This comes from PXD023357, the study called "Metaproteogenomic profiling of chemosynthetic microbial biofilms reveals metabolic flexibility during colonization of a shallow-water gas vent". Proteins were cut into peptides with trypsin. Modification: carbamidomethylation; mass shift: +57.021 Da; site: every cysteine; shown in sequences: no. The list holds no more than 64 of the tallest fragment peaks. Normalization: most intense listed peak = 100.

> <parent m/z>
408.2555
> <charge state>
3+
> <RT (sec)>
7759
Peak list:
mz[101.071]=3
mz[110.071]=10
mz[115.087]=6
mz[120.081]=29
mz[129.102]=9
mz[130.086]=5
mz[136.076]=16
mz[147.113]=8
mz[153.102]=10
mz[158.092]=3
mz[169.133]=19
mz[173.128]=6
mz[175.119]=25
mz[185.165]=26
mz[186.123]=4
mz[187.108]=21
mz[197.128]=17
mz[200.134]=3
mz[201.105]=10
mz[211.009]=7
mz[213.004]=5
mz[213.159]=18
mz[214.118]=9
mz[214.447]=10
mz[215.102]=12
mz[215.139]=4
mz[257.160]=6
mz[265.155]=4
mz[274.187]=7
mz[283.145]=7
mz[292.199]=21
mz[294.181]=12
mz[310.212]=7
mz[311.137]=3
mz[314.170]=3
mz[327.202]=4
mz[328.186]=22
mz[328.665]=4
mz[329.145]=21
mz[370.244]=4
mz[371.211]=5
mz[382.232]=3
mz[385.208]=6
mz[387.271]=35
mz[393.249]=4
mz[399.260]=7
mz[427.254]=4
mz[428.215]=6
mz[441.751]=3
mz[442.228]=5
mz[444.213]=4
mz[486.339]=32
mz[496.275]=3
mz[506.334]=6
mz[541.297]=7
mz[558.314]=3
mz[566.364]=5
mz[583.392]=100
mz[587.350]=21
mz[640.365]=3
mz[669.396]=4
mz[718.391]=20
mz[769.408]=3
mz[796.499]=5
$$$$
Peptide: LVDVNVPVIVR (very high, 99%)
PTMs: none
Calculated mass: 1221.7445 Da
Explained intensity: 63%
Precursor neutral mass: 1221.745 Da
Peak assignments:
  175.119 y1
  274.187 y2
  387.271 y3
  486.339 y4
  583.392 y5
  292.199 y5²⁺
  796.499 y7
  213.159 b2
  328.186 b3
  427.254 b4
  541.297 b5
  640.365 b6
  158.092 y1-NH3
  257.160 y2-NH3
  370.244 y3-NH3
  566.364 y5-NH3
  185.165 a2
  399.260 a4
  169.133 internal-VP-CO
  186.123 internal-VN-CO
  187.108 internal-VD-CO
  197.128 internal-VP
  214.118 internal-VN
  215.102 internal-VD
  310.212 internal-PVI
  314.170 internal-VDV
  329.145 internal-DVN
  428.215 internal-VDVN